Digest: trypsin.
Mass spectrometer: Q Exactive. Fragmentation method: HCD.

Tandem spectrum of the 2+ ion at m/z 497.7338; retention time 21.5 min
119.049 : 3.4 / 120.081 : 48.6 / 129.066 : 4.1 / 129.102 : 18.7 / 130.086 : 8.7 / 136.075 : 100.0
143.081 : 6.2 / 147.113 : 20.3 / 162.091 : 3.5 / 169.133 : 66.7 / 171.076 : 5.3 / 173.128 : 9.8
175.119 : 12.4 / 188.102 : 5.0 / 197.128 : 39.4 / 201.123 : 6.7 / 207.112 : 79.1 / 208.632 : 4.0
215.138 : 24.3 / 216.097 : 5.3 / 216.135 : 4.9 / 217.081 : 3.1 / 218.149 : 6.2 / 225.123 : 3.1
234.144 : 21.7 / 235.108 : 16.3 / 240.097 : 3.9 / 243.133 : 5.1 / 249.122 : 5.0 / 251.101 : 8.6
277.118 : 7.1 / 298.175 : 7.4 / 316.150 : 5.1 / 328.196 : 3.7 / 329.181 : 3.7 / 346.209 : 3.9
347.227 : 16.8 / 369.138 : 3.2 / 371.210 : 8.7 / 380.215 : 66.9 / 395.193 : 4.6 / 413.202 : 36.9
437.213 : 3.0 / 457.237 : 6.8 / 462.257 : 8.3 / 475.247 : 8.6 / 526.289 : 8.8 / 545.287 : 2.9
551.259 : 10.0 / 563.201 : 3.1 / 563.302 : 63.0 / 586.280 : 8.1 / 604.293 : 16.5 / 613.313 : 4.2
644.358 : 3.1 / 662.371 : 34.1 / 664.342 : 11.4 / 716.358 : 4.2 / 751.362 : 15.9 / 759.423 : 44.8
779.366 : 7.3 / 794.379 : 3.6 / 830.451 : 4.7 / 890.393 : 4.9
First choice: NTDINFDR
Est. probability: 90%
PTMs: none; Formula: C41H63N13O16; Error: +1.5 ppm; Share of listed intensity explained: 10%; Backbone bonds with an ion: 5 of 7; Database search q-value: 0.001; Order taken from the database: N1-T2, F6-D7
Peak assignments: 120.081 (F immonium), 175.119 (y1), 188.102 (a2), 216.097 (b2), 437.213 (y3), 551.259 (y4), 664.342 (y5), 779.366 (y6)